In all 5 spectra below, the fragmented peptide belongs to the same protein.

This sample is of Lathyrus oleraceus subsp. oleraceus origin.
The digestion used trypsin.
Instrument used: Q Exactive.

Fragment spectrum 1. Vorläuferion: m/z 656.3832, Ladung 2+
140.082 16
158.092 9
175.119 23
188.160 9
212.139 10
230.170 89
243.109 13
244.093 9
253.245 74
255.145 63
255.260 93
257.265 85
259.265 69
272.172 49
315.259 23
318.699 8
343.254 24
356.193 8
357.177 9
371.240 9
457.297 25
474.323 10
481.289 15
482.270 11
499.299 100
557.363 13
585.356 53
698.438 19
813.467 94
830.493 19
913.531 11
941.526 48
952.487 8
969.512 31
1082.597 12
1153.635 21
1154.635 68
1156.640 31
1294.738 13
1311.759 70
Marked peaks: 175.119 = y1 +R; 272.172 = y2 +P; 371.240 = y3 +V; 499.299 = y4 +Q; 969.512 = y8; 343.254 = b1 +(tmt)-L; 457.297 = b2 +N; 585.356 = b3 +Q; 698.438 = b4 +L; 813.467 = b5 +D; 941.526 = b6 +Q; 158.092 = y1-17; 255.145 = y2-17; 481.289 = y4-18; 482.270 = y4-17; 952.487 = y8-17; 315.259 = a1; 557.363 = a3; 913.531 = a6; 1311.759 = parent; 243.109 = int(NQ); 244.093 = int(DQ); 356.193 = int(NQL); 357.177 = int(QLD); 230.170 = whole tag
Interpretation: (tmt)-LNQLDQVPR 99%

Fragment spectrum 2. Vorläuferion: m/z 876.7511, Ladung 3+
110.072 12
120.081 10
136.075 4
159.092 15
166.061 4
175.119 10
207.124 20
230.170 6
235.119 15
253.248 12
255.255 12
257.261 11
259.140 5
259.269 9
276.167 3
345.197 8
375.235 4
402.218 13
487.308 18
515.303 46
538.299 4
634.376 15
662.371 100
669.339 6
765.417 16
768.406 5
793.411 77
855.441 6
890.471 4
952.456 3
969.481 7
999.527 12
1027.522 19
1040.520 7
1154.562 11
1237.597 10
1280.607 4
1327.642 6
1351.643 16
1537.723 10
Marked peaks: 175.119 = y1 +R; 276.167 = y2 +T; 375.235 = y3 +V; 538.299 = y4 +Y; 669.339 = y5 +M; 768.406 = y6 +V; 855.441 = y7 +S; 969.481 = y8 +N; 1040.520 = y9 +A; 1154.562 = y10 +N; 345.197 = b1 +(tmt)-D; 402.218 = b2 +G; 515.303 = b3 +I; 662.371 = b4 +F; 793.411 = b5 +M; 890.471 = b6 +P; 1027.522 = b7 +H; 1327.642 = b9 +WN; 259.140 = y2-17; 952.456 = y8-17; 1237.597 = y11-64; 1351.643 = y12-64; 1537.723 = y13-64; 487.308 = a3; 634.376 = a4; 765.417 = a5; 999.527 = a7; 207.124 = int(PH-28); 235.119 = int(PH); 110.072 = imm. H; 120.081 = imm. F; 136.075 = imm. Y; 159.092 = imm. W; 230.170 = whole tag
Interpretation: (tmt)-DGIFMPHWNM(ox)NANSVMYVTR 99%

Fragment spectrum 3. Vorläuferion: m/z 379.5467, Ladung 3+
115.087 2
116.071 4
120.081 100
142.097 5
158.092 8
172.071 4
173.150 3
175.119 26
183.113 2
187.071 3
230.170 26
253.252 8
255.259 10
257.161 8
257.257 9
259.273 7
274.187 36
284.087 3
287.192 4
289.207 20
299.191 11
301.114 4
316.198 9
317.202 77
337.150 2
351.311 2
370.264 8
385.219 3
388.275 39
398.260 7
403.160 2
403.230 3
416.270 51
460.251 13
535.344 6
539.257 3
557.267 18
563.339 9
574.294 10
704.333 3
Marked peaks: 175.119 = y1 +R; 274.187 = y2 +V; 403.230 = y3 +E; 460.251 = y4 +G; 574.294 = y5 +N; 317.202 = b1 +(tmt)-S; 416.270 = b2 +V; 563.339 = b3 +F; 158.092 = y1-17; 257.161 = y2-17; 385.219 = y3-18; 557.267 = y5-17; 704.333 = y6-17; 398.260 = b2-18; 289.207 = a1; 388.275 = a2; 535.344 = a3; 172.071 = int(NG); 187.071 = int(GE); 301.114 = int(NGE); 120.081 = imm. F; 230.170 = whole tag
Interpretation: (tmt)-SVFNGEVR 99%

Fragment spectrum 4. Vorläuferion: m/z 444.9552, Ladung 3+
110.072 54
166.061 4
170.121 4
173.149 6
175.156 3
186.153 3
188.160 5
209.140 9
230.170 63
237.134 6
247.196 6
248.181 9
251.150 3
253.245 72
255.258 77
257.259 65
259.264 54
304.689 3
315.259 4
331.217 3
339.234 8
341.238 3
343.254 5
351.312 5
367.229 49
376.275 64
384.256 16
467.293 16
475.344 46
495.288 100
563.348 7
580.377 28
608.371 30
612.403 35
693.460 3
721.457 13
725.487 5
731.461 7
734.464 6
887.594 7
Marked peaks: 376.275 = y1 +K(tmt); 475.344 = y2 +V; 612.403 = y3 +H; 725.487 = y4 +I; 367.229 = b1 +(tmt)-H; 495.288 = b2 +Q; 608.371 = b3 +I; 304.689 = b3^2; 721.457 = b4 +I; 339.234 = a1; 467.293 = a2; 580.377 = a3; 693.460 = a4; 209.140 = int(HV-28); 237.134 = int(HV); 251.150 = int(IH); 110.072 = imm. H; 230.170 = whole tag
Interpretation: (tmt)-HQIIHVK(tmt) 99%

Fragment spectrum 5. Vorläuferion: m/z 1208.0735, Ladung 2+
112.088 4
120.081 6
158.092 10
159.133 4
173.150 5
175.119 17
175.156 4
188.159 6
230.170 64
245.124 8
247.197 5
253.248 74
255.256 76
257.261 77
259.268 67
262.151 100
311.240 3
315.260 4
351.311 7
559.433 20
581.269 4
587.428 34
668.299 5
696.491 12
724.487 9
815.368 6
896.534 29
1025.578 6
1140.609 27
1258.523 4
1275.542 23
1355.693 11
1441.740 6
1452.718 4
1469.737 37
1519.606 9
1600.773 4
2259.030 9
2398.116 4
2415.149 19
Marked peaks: 175.119 = y1 +R; 262.151 = y2 +S; 581.269 = y5 +GFD; 668.299 = y6 +S; 815.368 = y7 +F; 1275.542 = y11; 1519.606 = y13 +ED; 587.428 = b1 +(tmt)-K(tmt); 724.487 = b2 +H; 896.534 = b4 +GD; 1025.578 = b5 +E; 1140.609 = b6 +D; 1355.693 = b8 +TN; 1469.737 = b9 +N; 1600.773 = b10 +M; 158.092 = y1-17; 245.124 = y2-17; 1258.523 = y11-17; 1452.718 = b9-17; 559.433 = a1; 696.491 = a2; 1441.740 = a9; 2415.149 = parent; 112.088 = imm. R-17; 120.081 = imm. F; 230.170 = whole tag
Interpretation: (tmt)-K(tmt)HGDEDTNNMFSGFDSR 99%

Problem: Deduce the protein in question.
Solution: Cupin type-1 domain-containing protein (KIW84_032049, A0A9D4XTC5, Pisum sativum).

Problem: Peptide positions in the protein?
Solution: LNQLDQVPR (177-185), KHGDEDTNNMFSGFDSR (205-221), HQIIHVK (247-253), DGIFMPHWNMNANSVMYVTR (435-454), SVFNGEVR (468-475).

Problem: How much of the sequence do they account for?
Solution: 11% of the protein: 61 of 566 residues.